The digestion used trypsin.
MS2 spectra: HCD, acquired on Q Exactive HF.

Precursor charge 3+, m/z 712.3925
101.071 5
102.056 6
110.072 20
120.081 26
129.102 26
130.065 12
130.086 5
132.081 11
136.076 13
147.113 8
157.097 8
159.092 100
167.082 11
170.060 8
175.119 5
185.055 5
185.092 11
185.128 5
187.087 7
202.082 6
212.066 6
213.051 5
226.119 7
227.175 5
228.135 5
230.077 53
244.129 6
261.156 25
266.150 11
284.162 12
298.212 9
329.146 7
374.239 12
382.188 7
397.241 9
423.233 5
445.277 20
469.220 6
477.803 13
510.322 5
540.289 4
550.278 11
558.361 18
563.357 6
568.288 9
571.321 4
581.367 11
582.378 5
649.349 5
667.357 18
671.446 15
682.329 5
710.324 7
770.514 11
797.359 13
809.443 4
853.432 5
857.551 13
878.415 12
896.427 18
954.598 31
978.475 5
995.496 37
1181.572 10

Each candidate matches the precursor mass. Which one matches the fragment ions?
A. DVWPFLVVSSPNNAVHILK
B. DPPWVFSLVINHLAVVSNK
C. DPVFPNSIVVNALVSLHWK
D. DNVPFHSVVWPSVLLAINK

Best fit: D

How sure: firm
Annotation:
110.072  imm(H)
120.081  imm(F)
129.102  y1-H2O
130.086  y1-NH3
147.113  y1
157.097  internal PS-CO
159.092  imm(W)
167.082  internal PS-H2O
185.092  internal PS
185.128  internal LA
202.082  a2
212.066  b2-H2O
213.051  b2-NH3
227.175  internal LL
228.135  internal IN
230.077  b2
244.129  y2-NH3
261.156  y2
266.150  internal PSV-H2O
284.162  internal PSV
298.212  internal LLA
329.146  b3
374.239  y3
382.188  internal PFH
397.241  internal PSVL
423.233  internal HSVV
445.277  y4
469.220  internal PFHS
477.803  y9 2+
558.361  y5
568.288  internal PFHSV
581.367  internal PSVLLA
667.357  internal PFHSVV
671.446  y6
682.329  a6
710.324  b6
770.514  y7
797.359  b7
857.551  y8
878.415  b8-H2O
896.427  b8
954.598  y9
978.475  b9-NH3
995.496  b9
1181.572  b10